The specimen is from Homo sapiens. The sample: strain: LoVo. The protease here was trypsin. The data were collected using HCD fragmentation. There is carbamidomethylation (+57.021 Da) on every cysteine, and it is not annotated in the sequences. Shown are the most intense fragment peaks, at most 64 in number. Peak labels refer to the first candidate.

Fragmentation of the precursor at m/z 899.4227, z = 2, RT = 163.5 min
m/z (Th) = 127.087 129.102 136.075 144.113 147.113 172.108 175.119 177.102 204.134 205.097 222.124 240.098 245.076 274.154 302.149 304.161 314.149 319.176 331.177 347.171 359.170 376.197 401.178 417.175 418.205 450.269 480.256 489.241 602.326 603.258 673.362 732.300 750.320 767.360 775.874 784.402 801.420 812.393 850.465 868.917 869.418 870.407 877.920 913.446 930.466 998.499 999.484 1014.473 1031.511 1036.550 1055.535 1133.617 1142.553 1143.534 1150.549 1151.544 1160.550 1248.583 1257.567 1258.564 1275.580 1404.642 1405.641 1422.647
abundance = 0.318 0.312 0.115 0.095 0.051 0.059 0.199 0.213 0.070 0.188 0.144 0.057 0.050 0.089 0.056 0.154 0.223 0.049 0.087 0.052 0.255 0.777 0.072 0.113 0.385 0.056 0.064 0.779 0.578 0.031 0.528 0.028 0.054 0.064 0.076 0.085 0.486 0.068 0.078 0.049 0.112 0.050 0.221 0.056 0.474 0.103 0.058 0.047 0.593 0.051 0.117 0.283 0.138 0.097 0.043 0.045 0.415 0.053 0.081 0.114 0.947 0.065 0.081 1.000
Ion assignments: y1 = 175.12 | y2 = 304.16 | y3 = 418.21 | y4 = 489.24 | y5 = 602.33 | y6 = 673.36 | y7 = 801.42 | y8 = 930.47 | y9 = 1031.51 | y10 = 1160.55 | y11 = 1275.58 | y12 = 1422.65 | y13^2 = 775.87 | b3 = 376.20 | y3-NH3 = 401.18 | y10-NH3 = 1143.53 | y11-H2O = 1257.57 | y11-NH3 = 1258.56 | y12-H2O = 1404.64 | y13-NH3^2 = 767.36 | b3-NH3 = 359.17 | int(DE) = 245.08 | y12-H2O 13C = 1405.64
Possible sequences:
* [+43.0058]-GFKFDETEQALANER [0.99]
Mods: carbamylation on the N-terminus; Taxon: Homo sapiens; Measured neutral mass: 1796.831 Da; Order taken from the database: G1-F2